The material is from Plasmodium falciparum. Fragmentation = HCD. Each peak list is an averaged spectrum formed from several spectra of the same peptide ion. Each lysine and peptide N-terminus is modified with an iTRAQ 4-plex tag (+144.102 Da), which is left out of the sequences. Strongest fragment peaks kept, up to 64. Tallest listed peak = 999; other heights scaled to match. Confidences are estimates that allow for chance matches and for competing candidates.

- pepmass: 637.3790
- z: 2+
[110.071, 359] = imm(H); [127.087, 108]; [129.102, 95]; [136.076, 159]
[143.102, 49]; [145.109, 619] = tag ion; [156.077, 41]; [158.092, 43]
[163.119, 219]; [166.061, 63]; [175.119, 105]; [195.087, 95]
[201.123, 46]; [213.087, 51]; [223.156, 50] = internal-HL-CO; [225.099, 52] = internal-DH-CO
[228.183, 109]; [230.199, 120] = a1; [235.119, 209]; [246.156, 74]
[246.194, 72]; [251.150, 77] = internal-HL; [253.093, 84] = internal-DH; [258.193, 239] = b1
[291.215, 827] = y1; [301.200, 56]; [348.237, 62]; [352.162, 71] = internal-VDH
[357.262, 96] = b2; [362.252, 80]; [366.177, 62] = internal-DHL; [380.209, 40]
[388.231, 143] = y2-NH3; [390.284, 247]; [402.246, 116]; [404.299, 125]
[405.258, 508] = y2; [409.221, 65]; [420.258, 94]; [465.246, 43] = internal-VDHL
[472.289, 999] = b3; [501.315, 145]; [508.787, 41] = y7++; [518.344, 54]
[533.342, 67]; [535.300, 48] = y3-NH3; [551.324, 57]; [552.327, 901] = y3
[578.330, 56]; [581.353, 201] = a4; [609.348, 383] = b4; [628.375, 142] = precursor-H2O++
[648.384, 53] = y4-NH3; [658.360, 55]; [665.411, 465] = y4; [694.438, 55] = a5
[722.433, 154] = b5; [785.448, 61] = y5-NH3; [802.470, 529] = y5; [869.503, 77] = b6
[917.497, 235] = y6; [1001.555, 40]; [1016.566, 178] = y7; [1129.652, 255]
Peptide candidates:
1. LVDHLFNK, probability 0.99
Modifications: only the fixed ones | Elemental formula: C54[13C]6H96N14[15N]2O14 | Intensity explained: 71% | Bond coverage: 7 of 7 | Order not shown by the fragments: none